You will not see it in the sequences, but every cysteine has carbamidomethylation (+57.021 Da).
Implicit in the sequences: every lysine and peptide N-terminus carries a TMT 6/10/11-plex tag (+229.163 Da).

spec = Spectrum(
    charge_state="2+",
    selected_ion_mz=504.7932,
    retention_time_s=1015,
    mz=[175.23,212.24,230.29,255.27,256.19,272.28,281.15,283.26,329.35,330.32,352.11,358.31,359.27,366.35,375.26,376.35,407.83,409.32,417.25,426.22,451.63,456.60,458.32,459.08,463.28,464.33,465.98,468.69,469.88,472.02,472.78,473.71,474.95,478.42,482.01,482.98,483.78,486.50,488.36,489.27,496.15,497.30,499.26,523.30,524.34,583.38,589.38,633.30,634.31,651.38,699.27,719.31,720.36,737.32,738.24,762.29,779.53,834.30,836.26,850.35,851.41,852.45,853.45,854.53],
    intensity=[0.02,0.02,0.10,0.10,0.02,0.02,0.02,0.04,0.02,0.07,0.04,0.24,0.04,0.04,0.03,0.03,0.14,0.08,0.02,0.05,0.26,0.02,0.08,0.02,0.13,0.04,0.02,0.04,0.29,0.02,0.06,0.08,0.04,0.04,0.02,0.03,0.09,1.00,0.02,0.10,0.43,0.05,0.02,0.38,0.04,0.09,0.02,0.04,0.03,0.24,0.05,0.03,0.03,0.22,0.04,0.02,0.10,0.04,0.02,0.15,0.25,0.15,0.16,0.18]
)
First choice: QQPPGPR
Chance of being right: 99%
Matched intensity: 50%; Species: Mus musculus; Stretches of unproven order: none
Annotated peaks: 486.50 b(2); 496.15 p-H2O(2+); 523.30 y(5); 358.31 b(1); 651.38 y(6); 737.32 b(5); 255.27 y(2)-NH3; 583.38 b(3); 458.32 a(2); 409.32 y(4)-NH3; 330.32 a(1); 426.22 y(4); 738.24 b(5)+i; 524.34 y(5)+i; 359.27 b(1)+i; 272.28 y(2); 329.35 y(3); 175.23 y(1)

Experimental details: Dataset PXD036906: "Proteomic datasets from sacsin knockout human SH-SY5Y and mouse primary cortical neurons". Sample origin: Mus musculus. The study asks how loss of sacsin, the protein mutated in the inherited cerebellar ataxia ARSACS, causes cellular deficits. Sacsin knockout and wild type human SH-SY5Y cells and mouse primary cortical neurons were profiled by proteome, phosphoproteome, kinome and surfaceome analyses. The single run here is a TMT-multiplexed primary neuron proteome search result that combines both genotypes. Digestion: trypsin. The technique used to fragment the peptides was CID. Fragment m/z values are accurate only to about 0.5.